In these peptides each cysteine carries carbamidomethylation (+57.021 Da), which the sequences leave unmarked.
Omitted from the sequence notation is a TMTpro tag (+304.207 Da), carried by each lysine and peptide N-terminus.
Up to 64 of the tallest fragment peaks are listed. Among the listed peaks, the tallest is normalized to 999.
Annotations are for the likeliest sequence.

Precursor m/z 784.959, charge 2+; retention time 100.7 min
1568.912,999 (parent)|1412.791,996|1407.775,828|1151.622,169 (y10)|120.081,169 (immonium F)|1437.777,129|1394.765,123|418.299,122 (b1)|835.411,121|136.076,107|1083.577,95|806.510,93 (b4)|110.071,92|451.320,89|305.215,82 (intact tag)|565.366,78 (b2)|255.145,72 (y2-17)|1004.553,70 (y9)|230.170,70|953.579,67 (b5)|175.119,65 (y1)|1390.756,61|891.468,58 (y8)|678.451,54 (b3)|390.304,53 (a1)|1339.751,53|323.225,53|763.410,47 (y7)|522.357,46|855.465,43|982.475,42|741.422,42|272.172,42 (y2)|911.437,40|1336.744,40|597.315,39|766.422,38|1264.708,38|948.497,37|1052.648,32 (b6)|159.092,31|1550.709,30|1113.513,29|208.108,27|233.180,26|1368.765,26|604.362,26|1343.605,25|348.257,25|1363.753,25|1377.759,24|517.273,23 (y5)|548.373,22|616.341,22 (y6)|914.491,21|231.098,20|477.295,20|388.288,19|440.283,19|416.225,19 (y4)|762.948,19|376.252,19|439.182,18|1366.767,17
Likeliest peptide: LFLQFVTGSPR
Confidence: 99%
Other possibilities: none close
Mods: only the fixed ones
Chemical formula: C68[13C]7H118N16[15N]2O18
Monoisotopic mass: 1567.9047 Da
Matched intensity: 39%
Bonds covered: 9 of 10
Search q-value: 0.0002
Protein match: E3 ubiquitin-protein ligase TRIP12 (Trip12, F1LP64)
Protein's organism: Rattus norvegicus
Measured neutral mass: 1567.903 Da
Order not fixed by the main ion series: G8-S9

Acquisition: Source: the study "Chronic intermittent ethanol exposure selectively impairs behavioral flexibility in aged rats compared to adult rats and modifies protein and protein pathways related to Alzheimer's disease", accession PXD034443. Sample origin: Rattus norvegicus. Proteins were proteolysed with trypsin. The data come from Q Exactive HF.